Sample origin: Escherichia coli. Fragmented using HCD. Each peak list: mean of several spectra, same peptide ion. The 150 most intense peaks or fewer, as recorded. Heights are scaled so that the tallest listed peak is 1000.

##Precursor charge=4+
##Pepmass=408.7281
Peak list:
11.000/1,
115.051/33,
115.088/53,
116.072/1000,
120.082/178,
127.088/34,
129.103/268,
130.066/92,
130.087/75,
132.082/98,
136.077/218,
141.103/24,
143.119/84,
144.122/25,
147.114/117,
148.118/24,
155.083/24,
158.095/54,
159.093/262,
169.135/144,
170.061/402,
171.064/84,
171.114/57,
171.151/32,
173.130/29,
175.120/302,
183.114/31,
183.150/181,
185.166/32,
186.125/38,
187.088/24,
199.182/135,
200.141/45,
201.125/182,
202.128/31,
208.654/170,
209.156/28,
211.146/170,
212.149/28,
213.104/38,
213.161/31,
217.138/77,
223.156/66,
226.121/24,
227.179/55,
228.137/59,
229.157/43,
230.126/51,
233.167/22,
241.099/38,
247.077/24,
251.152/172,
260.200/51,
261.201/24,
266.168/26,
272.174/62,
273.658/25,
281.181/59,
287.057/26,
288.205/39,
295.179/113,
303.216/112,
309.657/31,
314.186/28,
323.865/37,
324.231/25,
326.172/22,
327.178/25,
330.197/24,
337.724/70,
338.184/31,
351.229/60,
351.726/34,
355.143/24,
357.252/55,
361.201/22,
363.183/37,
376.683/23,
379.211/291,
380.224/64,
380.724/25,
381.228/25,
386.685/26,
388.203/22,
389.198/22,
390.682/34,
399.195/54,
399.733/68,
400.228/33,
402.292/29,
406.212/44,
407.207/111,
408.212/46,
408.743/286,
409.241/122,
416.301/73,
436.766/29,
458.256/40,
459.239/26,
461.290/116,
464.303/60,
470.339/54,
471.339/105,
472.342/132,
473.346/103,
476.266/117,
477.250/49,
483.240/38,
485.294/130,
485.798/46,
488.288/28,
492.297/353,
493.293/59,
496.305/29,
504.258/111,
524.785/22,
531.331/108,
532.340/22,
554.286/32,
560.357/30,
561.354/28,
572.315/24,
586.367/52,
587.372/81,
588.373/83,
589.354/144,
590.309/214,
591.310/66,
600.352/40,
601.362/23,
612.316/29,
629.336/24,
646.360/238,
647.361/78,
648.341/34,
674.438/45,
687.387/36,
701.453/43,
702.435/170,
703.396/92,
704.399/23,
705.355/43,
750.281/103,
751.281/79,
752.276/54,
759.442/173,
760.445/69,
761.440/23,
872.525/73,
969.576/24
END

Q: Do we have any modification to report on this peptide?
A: None.

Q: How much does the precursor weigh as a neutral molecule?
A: M = (m/z − 1.00728) × 4 = 1630.883 Da.

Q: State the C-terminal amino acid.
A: Arginine [R].

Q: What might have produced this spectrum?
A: WAGGKYPLLDDIKR
Match probability: 99%
Runners-up: n/a

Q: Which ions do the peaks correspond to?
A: 175.12: y1 | 159.09: W immonium | 646.36: y5 | 136.08: Y immonium | 759.44: y6 | 208.65: y3++ | 485.29: y8++ | 303.22: y2 | 531.33: y4 | 647.36: y5 13C | 416.30: y3 | 872.53: y7 | 760.45: y6 13C | 380.22: y6++ | 158.10: y1-NH3 | 485.80: y8++ 13C | 200.14: y3-NH3++ | 406.21: internal GGKY | 483.24: b5-NH3 | 323.87: y8+++ | 554.29: internal PLLDD | 436.77: y7++ | 314.19: internal AGGK | 209.16: y3++ 13C | 266.17: y4++ | 324.23: internal PLL | 380.72: y6++ 13C | 629.34: y5-NH3 | 330.20: y11++++ | 969.58: y8 | 761.44: y6 13C2 | 532.34: y4 13C